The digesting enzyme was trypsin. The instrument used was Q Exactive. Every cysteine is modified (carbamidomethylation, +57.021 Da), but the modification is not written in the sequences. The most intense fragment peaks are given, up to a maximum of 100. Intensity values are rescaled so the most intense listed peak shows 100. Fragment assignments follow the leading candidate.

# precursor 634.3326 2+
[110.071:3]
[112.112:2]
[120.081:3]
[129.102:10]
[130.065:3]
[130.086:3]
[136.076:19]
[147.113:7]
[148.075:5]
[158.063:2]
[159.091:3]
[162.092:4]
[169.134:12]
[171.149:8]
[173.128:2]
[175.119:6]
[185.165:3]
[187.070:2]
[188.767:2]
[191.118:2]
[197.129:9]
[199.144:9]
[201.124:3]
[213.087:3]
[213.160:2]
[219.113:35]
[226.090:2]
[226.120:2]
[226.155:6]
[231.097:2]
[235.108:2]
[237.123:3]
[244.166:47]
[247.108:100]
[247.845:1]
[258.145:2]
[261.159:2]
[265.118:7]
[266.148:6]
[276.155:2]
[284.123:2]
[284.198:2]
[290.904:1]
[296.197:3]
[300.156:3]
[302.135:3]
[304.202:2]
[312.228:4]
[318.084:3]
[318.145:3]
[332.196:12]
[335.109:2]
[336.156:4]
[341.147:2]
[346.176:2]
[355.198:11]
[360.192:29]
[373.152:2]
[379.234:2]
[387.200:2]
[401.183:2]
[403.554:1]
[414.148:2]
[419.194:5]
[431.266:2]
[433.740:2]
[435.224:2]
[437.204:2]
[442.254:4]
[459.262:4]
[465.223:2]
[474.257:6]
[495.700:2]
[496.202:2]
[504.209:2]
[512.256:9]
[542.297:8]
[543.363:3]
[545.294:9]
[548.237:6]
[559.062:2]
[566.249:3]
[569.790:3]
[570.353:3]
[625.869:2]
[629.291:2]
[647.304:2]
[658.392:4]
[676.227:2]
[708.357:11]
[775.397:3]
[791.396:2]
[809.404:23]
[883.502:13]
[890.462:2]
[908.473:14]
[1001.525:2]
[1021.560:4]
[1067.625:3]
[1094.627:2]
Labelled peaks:
m/z 147.113: y1
m/z 244.166: y2
m/z 474.257: y4
m/z 545.294: y5
m/z 708.357: y6
m/z 809.404: y7
m/z 908.473: y8
m/z 1021.560: y9
m/z 247.108: b2
m/z 360.192: b3
m/z 459.262: b4
m/z 129.102: y1-18
m/z 130.086: y1-17
m/z 226.155: y2-18
m/z 355.198: y3-18
m/z 791.396: y7-18
m/z 890.462: y8-18
m/z 542.297: b5-18
m/z 162.092: a1
m/z 219.113: a2
m/z 332.196: a3
m/z 431.266: a4
m/z 173.128: internal-VT-28
m/z 185.165: internal-LV-28
m/z 201.124: internal-VT
m/z 213.087: internal-TE-18
m/z 213.160: internal-LV
m/z 231.097: internal-TE
m/z 235.108: internal-YA
m/z 237.123: internal-TY-28
m/z 265.118: internal-TY
m/z 284.123: internal-ATE-18
m/z 302.135: internal-ATE
m/z 318.145: internal-TYA-18
m/z 336.156: internal-TYA
m/z 435.224: internal-VTYA
m/z 437.204: internal-TYAT
m/z 136.076: Imm-Y
Shortlist:
  [Delta:H(2)C(2)]-YGLVTYATEPK (prob. 90%)
Monoisotopic mass: 1266.6496 Da | Precursor mass error: +0.8 ppm | Intensity explained: 67% | Bonds covered: 8 of 10 | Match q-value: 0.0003 | Observed mass: 1266.651 Da | Order not fixed by the main ion series: Y1-G2, T8-E9